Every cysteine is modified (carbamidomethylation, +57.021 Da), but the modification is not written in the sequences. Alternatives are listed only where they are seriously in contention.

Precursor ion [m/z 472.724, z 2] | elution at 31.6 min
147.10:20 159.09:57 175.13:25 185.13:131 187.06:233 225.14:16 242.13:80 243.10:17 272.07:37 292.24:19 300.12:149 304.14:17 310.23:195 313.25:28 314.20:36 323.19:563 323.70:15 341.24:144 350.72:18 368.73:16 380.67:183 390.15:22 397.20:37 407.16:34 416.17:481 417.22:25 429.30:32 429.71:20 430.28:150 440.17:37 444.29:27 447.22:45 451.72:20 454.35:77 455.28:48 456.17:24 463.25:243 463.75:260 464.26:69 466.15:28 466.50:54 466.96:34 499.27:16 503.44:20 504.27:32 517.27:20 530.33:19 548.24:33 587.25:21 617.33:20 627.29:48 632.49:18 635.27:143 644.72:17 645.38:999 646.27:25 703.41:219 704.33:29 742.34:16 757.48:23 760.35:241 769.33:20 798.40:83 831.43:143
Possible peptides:
#1 [+42.0106]-AADPTHYK (99%)
Modified residues: acetylation on the N-terminus
Molecular formula: C42H61N11O14
Bonds covered: 7 of 7
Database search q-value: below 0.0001
Species: Prymnesium parvum
Neutral mass: 943.433 Da
Fragment assignments: 147.10 y1 +K, 310.23 y2 +Y, 447.22 y3 +H, 548.24 y4 +T, 645.38 y5 +P, 323.19 y5^2, 760.35 y6 +D, 380.67 y6^2, 831.43 y7 +A, 416.17 y7^2, 185.13 b2 +[+42.0106]-AA, 300.12 b3 +D, 397.20 b4 +P, 635.27 b6 +TH, 798.40 b7 +Y, 429.30 y3-H2O, 430.28 y3-NH3, 627.29 y5-H2O, 617.33 b6-H2O, 272.07 a3, 463.75 p-H2O^2, 646.27 y5+i

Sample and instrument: The sample was prepared from Prymnesium parvum. Conditions of this sample: strain: 12B1; material: lyophilized cell pellet; extract: tryptic peptides (urea/SDS lysate). Digestion: trypsin. Instrument and fragmentation method: Orbitrap Fusion, CID. MS2 resolution: low (0.5 m/z tolerance).